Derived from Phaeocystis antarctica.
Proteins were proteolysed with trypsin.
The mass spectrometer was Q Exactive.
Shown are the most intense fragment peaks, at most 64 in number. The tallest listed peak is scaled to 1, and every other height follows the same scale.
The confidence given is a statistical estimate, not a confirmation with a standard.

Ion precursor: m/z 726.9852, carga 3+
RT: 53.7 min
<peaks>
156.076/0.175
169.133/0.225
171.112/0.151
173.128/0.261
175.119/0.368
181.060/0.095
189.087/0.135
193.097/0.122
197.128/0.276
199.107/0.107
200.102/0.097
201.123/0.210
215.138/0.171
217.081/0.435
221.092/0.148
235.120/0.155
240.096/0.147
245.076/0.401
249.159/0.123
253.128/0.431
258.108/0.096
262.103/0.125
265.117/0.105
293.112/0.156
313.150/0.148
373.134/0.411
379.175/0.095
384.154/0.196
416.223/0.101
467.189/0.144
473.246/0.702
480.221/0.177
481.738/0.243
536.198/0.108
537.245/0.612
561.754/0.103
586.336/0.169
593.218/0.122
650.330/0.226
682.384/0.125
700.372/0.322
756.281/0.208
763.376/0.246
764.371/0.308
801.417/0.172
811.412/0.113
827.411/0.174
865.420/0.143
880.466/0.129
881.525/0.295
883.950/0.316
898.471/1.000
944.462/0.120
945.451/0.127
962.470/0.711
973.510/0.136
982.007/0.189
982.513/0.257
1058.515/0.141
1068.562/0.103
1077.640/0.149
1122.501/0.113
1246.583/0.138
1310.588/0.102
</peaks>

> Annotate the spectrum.
175.119 y1, 379.175 y3, 480.221 y4, 537.245 y5, 650.330 y6, 764.371 y7, 865.420 y8, 962.470 y9, 481.738 y9²⁺, 1122.501 y10, 561.754 y10²⁺, 1310.588 y12, 245.076 b2, 373.134 b3, 536.198 b4, 593.218 b5, 756.281 b6, 416.223 y4-CH4SO, 473.246 y5-CH4SO, 700.372 y7-CH4SO, 801.417 y8-CH4SO, 898.471 y9-CH4SO, 944.462 y9-H2O, 945.451 y9-NH3, 1246.583 y12-CH4SO, 217.081 a2, 313.150 internal PTN, 384.154 internal YGY

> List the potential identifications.
- DEQYGYITSC(cam)PTNLGTGM(ox)R - 99%

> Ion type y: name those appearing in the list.
y1, y3, y4, y5, y6, y7, y8, y9, y10 and y12.

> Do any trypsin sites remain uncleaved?
No missed sites.